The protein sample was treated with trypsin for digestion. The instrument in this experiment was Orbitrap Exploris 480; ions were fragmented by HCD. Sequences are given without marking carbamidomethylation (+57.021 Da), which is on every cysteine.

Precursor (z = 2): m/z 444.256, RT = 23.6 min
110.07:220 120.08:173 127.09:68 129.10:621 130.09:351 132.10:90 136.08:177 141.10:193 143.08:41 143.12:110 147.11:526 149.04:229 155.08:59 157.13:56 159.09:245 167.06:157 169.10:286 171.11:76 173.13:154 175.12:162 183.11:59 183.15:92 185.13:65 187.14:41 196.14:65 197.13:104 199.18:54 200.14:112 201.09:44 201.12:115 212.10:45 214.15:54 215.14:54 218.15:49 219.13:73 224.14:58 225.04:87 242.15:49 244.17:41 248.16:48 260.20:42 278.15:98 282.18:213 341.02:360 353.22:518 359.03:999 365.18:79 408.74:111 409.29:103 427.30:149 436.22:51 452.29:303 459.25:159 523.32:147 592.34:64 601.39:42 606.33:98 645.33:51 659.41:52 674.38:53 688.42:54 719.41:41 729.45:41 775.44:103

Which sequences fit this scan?
1. LAPVAAM[Oxidation]AK (99%)

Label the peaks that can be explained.
129.10	y1-H2O
130.09	y1-NH3
147.11	y1
157.13	a2
185.13	b2
200.14	y2-H2O
201.12	y2-NH3
218.15	y2
242.15	internal-VAA
282.18	b3
365.18	y3
436.22	y4
452.29	b5
523.32	b6
606.33	y6